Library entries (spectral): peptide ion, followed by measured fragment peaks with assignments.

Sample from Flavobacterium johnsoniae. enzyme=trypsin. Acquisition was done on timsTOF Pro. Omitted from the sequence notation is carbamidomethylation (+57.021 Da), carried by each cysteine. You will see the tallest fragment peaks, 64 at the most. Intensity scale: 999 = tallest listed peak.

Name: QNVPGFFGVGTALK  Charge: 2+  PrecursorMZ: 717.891
225.096 <27> b2-H2O | 226.083 <46> b2-NH3
243.111 <20> b2 | 260.196 <23> y2
274.154 <49> | 297.155 <94>
324.164 <160> b3-H2O | 331.236 <33> y3
342.178 <180> b3 | 352.166 <25> internal-GFF
415.283 <28> | 422.207 <28> b4-NH3
464.735 <29> | 489.302 <24> y5
517.275 <27> | 519.337 <25>
521.758 <25> | 523.227 <18>
527.230 <18> | 547.309 <138> y11++
547.809 <175> y11++ M+1 | 560.308 <20>
565.293 <33> | 579.785 <27>
581.266 <24> | 588.373 <25> y6
602.333 <18> | 606.323 <24>
611.351 <19> | 616.326 <26>
633.812 <24> | 643.312 <37> b6
645.393 <126> y7 | 700.379 <23>
701.859 <31> | 737.360 <22>
765.377 <20> | 773.371 <22> b7-NH3
790.387 <21> b7 | 792.462 <168> y8
793.412 <20> | 794.425 <25>
828.521 <19> | 836.443 <25>
901.478 <21> | 929.463 <20> b9-NH3
939.507 <22> | 940.527 <22>
941.610 <20> | 971.997 <21>
996.535 <31> y10 | 998.569 <18>
999.555 <21> | 1012.488 <23>
1027.538 <24> | 1050.579 <23>
1093.604 <999> y11 | 1094.657 <23>
1106.552 <18> | 1118.536 <19>
1192.680 <38> y12 | 1278.653 <18>
1416.768 <341> | 1434.778 <60> parent
Assignment confidence: 0.99

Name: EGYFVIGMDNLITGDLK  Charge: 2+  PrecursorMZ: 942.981
274.111 <66> | 333.130 <75>
350.133 <209> b3 | 368.164 <78> internal-GYF
404.183 <71> | 405.180 <68>
410.204 <149> | 432.244 <193> y4
433.210 <119> | 449.209 <75>
451.200 <121> | 469.208 <134> a4
470.212 <160> | 476.217 <109>
479.201 <198> b4-H2O | 486.229 <160>
497.204 <397> b4 | 523.296 <65> internal-YFVI
531.215 <88> | 533.293 <171> y5
550.263 <85> | 551.255 <93>
563.303 <75> | 568.276 <575> a5
569.238 <102> | 578.259 <282> b5-H2O
587.383 <68> | 593.817 <76>
596.275 <862> b5 | 596.691 <79>
597.265 <89> | 614.315 <76>
634.327 <63> | 638.337 <68>
645.346 <71> y12++ | 646.364 <109>
646.386 <118> y6 | 664.337 <63>
681.350 <103> | 691.336 <70> b6-H2O
698.444 <66> | 709.352 <336> b6
710.366 <114> | 726.342 <68>
749.366 <128> | 766.385 <114> b7
787.447 <94> | 824.414 <63>
848.466 <75> | 926.462 <79>
988.539 <304> y9 | 1032.488 <70>
1120.586 <146> | 1122.570 <67>
1176.587 <999> y11 | 1178.600 <134>
1272.647 <79> y12-NH3 | 1289.673 <719> y12
1388.754 <66> y13 | 1389.748 <112>
1398.012 <159> | 1398.685 <101>
1884.937 <317> | 1884.952 <270> parent
Assignment confidence: 0.90

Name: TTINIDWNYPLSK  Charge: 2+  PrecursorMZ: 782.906
201.104 <88> | 228.132 <135> internal-IN
266.109 <52> | 273.134 <62>
298.175 <98> b3-H2O | 313.220 <85>
373.112 <61> | 385.214 <56>
401.202 <61> | 413.207 <91> b4-NH3
430.229 <133> b4 | 444.281 <886> y4
444.298 <95> | 479.291 <60>
494.204 <57> | 501.259 <79>
516.318 <90> | 525.307 <53> b5-H2O
526.288 <129> b5-NH3 | 527.790 <52>
543.308 <147> b5 | 543.324 <51>
568.796 <57> | 572.302 <59>
585.799 <54> | 589.291 <51>
597.302 <53> | 597.732 <77>
607.350 <228> y5 | 616.802 <65> y10-NH3++
628.847 <51> | 635.795 <61>
641.317 <131> b6-NH3 | 641.337 <126>
654.286 <57> | 664.289 <51>
670.396 <51> | 671.343 <67>
680.375 <67> | 680.400 <63>
709.325 <66> | 721.394 <196> y6
751.887 <55> | 756.892 <121>
773.869 <53> | 799.374 <52>
800.292 <55> | 859.447 <55>
876.389 <62> | 896.495 <77>
907.463 <176> y7 | 940.439 <56> b8-H2O
1004.478 <57> y8-H2O | 1005.464 <66> y8-NH3
1006.485 <65> | 1022.456 <76>
1022.490 <999> y8 | 1030.484 <56>
1121.522 <85> b9 | 1135.581 <197> y9
1203.674 <55> | 1249.615 <316> y10
1547.798 <248> | 1564.807 <272>
Assignment confidence: 0.99

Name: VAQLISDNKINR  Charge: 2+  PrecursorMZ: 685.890
214.152 <37> | 281.092 <35>
296.161 <43> | 337.220 <29>
384.261 <41> a4 | 395.227 <30> b4-NH3
412.255 <47> b4 | 413.181 <52>
424.253 <62> | 464.213 <45>
558.278 <67> | 593.269 <30>
600.830 <58> y10++ | 612.366 <46> b6
646.380 <67> | 676.890 <68> parent-H2O++
687.893 <68> | 688.732 <19>
836.269 <30> | 846.451 <276> y7
906.506 <29> | 907.489 <30>
959.523 <133> y8 | 1072.630 <10> y9
1271.715 <48> y11 | 1370.774 <999> parent
Assignment confidence: 0.99